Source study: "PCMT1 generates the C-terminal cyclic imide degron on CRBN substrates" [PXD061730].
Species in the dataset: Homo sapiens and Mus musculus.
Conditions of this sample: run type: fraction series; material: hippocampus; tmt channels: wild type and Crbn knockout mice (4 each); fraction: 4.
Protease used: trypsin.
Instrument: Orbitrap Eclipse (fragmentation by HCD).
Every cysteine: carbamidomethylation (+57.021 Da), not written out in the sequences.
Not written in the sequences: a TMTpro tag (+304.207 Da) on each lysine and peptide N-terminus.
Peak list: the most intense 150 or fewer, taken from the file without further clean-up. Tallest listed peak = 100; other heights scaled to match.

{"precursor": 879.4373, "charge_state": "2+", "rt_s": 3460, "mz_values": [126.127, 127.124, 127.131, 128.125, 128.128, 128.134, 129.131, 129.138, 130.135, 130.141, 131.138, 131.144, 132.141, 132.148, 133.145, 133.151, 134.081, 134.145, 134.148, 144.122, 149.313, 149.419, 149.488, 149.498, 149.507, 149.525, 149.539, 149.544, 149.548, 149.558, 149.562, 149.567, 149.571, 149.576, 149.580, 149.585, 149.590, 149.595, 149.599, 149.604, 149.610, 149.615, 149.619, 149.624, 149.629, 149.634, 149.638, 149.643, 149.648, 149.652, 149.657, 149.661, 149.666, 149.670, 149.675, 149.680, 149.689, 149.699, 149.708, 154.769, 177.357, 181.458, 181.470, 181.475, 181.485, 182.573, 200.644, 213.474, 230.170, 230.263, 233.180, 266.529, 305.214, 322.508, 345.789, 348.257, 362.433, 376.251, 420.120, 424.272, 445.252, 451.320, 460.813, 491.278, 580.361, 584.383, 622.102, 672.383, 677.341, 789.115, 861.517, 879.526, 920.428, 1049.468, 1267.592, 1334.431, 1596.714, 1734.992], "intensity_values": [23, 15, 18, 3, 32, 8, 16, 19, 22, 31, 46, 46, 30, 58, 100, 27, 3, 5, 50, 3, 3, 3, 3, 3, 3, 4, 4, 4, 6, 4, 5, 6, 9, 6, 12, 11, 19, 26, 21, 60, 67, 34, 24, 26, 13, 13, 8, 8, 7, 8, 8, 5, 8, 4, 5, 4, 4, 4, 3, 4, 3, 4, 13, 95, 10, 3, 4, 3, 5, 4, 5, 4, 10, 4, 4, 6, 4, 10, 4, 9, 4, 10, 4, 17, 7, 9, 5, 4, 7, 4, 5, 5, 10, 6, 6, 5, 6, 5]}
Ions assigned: 133.145 (reporter), 132.148 (reporter), 134.148 (reporter), 131.144 (reporter), 131.138 (reporter), 128.128 (reporter), 130.141 (reporter), 132.141 (reporter), 133.151 (reporter), 126.127 (reporter), 130.135 (reporter), 129.138 (reporter), 127.131 (reporter), 491.278 (b2), 129.131 (reporter), 127.124 (reporter), 920.428 (b6), 451.320 (y1), 305.214 (cleaved tag), 376.251 (b1), 128.134 (reporter), 580.361 (y2), 677.341 (b4), 1267.592 (y8), 348.257 (a1), 1049.468 (b7), 134.145 (reporter), 128.125 (reporter)
Assignment: ADGEQDEEEK
Confidence in the match: 90%
Mass error: -0.7 ppm; Cleavages seen: 7 of 9; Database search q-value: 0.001; Order not fixed by the main ion series: G3-E4, Q5-D6